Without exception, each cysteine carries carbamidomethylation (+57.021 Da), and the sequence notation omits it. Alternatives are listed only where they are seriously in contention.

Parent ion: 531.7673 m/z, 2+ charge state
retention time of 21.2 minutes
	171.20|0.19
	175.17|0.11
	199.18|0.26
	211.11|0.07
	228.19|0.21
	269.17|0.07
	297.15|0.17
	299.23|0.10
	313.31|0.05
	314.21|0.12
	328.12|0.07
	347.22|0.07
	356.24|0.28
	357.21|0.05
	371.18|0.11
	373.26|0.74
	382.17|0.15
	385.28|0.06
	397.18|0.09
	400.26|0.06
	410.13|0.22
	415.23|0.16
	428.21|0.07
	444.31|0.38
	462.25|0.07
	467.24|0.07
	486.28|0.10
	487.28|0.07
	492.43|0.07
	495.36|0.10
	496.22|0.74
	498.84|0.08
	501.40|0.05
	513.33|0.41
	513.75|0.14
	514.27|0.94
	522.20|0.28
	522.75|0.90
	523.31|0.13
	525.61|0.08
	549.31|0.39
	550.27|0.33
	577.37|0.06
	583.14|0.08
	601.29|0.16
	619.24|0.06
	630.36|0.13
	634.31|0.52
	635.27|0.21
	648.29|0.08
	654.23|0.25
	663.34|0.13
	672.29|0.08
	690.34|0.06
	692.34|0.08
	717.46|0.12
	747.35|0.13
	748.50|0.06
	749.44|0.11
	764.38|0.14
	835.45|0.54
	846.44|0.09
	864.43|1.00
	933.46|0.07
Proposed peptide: VVDTVGTEDK
Est. probability: 0.99
Molecular formula: C44H75N11O19
Explained intensity: 42%
Backbone bonds with an ion: 6 of 9
From protein: ATP-dependent RNA helicase (AB1Y20_021998, A0AB34JFV0)
Location: 315-324
Observed mass: 1061.520 Da
Order not shown by the fragments: E8-K10
Peak labels:
492.43,y4
549.31,y5
648.29,y6
749.44,y7
864.43,y8
199.18,b2
314.21,b3
415.23,b4
514.27,b5
672.29,b7
630.36,y6-H2O
846.44,y8-H2O
397.18,b4-H2O
496.22,b5-H2O
171.20,a2
486.28,a5
522.75,parent-H2O++

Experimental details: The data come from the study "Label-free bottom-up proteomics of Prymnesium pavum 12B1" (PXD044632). Species sampled: Prymnesium parvum. Peptides were produced with trypsin as the protease. Fragmentation: CID; instrument: Orbitrap Fusion. Expect fragment mass errors of up to 0.5 m/z.